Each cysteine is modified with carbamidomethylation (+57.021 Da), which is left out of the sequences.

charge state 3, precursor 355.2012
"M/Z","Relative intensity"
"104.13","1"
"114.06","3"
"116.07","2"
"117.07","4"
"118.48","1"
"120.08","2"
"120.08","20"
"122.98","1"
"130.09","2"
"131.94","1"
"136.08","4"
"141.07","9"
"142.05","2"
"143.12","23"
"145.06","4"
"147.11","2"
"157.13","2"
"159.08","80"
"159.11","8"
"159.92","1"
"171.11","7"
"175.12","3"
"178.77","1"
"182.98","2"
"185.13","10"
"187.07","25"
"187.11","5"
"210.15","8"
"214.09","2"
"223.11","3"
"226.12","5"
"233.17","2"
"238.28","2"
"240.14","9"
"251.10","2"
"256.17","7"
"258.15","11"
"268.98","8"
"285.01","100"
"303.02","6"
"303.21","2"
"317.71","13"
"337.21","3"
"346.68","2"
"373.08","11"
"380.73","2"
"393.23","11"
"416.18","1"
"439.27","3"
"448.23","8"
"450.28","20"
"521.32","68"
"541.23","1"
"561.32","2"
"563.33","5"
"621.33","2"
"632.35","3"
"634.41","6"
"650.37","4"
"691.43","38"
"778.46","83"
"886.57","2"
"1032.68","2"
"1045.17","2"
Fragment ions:
147.11  y1
303.21  y2
450.28  y3
521.32  y4
634.41  y5
317.71  y5^2
691.43  y6
778.46  y7
439.27  y8^2
187.07  b2
130.09  y1-NH3
380.73  y7-H2O^2
159.08  a2
258.15  a3
117.07  internal SG-CO
143.12  internal AV-CO
145.06  internal SG
157.13  internal LA-CO
159.11  internal VS-CO
171.11  internal AV
185.13  internal LA
187.11  internal VS
120.08  imm F
Best match: DAVSGLAFRK (confident, 99%)
Mods: none
Molecular formula: C47H78N14O14
Matched intensity: 64%
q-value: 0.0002
Source protein: U3 small nucleolar RNA-interacting protein 2 (Rrp9, Q91WM3)
Order taken from the database: D1-A2

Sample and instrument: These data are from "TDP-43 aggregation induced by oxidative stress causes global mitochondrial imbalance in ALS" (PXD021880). The specimen is from Mus musculus. The protease used was trypsin. The peptides were measured on Q Exactive HF. The peak lists were processed by MaxQuant, which moves fragments of known charge to their 1+ m/z.